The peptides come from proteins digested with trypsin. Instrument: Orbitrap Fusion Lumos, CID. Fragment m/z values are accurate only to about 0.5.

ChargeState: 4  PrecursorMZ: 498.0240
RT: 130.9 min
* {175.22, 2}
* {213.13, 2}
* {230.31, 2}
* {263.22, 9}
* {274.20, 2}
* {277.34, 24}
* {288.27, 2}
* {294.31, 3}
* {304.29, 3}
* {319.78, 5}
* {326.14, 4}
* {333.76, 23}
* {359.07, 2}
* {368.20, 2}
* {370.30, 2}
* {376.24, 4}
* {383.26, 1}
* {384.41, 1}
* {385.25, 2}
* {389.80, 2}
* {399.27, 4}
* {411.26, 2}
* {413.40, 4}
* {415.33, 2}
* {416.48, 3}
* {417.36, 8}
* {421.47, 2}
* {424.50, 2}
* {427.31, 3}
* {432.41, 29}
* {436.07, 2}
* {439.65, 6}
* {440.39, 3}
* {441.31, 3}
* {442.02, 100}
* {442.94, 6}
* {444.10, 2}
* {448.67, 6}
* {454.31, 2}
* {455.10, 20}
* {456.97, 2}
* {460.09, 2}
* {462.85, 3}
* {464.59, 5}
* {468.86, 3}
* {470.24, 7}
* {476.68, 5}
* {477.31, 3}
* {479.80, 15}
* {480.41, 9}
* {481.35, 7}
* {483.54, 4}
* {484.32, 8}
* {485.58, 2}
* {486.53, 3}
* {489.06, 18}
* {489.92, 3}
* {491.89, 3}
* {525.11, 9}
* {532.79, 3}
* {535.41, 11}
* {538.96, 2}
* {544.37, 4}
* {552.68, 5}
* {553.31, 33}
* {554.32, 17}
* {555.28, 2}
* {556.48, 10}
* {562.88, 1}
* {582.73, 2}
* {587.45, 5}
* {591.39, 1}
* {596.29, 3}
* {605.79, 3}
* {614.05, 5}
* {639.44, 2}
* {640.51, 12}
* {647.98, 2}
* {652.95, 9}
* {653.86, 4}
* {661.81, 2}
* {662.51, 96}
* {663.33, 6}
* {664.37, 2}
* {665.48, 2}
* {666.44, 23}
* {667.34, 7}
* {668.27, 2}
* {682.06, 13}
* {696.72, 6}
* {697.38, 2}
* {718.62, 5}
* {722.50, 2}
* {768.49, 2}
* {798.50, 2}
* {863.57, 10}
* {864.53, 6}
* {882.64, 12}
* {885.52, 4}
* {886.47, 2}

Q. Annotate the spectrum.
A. 304.29 = y2 +ER; 417.36 = y3 +I; 798.50 = y6 +MIH; 885.52 = y7 +S; 556.48 = y9 2+ +LL; 662.51 = y11 2+ +PD; 442.02 = y11 3+; 479.80 = y12 3+ +L; 553.31 = b3 +[+229.1629]-EGH; 277.34 = b3 2+; 666.44 = b4 +L; 535.41 = b3-H2O; 652.95 = b10-H2O 2+; 333.76 = b4 2+ or y8 3+; 525.11 = b12 3+ or a3; 886.47 = y7 iso1

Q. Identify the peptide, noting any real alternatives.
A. [+229.1629]-EGHLPDLLSMIHIER
Probability correct: 99%

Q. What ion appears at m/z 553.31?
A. The ion observed at m/z 553.31 is b3. It represents the first 3 residues (EGH), charge 1+.

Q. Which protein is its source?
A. Y+L amino acid transporter 2 (SLC7A6, Q92536), residues 349 to 363.

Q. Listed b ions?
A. b3 and b4.

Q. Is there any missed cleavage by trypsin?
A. None were missed.